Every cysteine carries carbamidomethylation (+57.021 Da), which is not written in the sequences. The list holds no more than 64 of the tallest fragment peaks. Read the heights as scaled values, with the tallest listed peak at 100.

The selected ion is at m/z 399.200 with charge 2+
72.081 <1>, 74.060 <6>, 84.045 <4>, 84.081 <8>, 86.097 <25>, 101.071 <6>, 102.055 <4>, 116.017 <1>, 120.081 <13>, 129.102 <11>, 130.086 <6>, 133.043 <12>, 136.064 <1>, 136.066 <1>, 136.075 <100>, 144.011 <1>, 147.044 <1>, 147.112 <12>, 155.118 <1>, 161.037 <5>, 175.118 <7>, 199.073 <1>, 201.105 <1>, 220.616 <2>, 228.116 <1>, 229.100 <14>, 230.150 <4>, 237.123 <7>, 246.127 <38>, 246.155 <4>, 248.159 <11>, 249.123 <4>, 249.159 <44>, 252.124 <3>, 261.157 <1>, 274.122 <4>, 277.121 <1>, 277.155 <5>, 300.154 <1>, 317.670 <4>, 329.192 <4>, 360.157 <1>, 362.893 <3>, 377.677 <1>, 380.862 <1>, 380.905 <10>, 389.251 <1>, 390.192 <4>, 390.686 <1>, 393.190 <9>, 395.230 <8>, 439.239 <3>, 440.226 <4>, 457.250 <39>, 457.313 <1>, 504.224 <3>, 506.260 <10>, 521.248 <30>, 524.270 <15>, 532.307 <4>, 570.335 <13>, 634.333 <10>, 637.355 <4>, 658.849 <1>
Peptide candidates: unassigned

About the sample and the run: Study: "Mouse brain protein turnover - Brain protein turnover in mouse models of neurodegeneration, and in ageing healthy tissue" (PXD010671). The sample analysed here came from Mus musculus. The peptides come from proteins digested with trypsin. Instrument: Q Exactive; fragmentation: HCD.